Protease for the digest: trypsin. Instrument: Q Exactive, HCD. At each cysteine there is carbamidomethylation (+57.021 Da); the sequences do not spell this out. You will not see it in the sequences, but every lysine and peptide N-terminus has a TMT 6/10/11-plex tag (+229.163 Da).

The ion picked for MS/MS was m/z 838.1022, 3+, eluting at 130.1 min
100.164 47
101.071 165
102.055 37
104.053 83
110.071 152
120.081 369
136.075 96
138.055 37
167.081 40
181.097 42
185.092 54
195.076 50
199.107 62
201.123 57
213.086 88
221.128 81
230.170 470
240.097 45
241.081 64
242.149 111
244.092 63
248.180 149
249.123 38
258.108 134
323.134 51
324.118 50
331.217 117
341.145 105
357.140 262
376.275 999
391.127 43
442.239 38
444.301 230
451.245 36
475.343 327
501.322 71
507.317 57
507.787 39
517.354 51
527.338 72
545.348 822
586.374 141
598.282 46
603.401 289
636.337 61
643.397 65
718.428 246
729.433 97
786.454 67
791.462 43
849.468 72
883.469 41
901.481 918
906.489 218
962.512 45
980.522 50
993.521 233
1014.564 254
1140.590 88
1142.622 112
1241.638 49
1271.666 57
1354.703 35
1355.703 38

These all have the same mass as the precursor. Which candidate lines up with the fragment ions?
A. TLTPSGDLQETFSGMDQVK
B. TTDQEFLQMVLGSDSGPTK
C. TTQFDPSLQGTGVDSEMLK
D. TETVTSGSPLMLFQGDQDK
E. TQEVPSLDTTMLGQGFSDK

Option: A; peptide: TLTPSGDLQETFSGMDQVK.

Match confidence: confident
Matched peaks: imm. Q = 101.07, imm. E = 102.06, imm. M = 104.05, imm. F = 120.08, internal PS-H2O = 167.08, internal TP-H2O = 181.10, internal PS = 185.09, internal TP = 199.11, internal TF-CO = 221.13, intact tag = 230.17, internal QE-H2O = 240.10, internal LQ = 242.15, internal DQ = 244.09, internal TF = 249.12, internal QE = 258.11, b1 = 331.22, internal PSGD = 357.14, y1 = 376.28, internal SGMD = 391.13, b2 = 444.30, y2 = 475.34, a3 = 517.35, b3-H2O = 527.34, b3 = 545.35, y3-NH3 = 586.37, internal PSGDLQ = 598.28, y3 = 603.40, y4 = 718.43, b5 = 729.43, b6 = 786.45, y5 = 849.47, b7-H2O = 883.47, b7 = 901.48, y6 = 906.49, y7 = 993.52, b8 = 1014.56, y8 = 1140.59, b9 = 1142.62, y9 = 1241.64, b10 = 1271.67, b11-H2O = 1354.70, b11-H2O isotope = 1355.70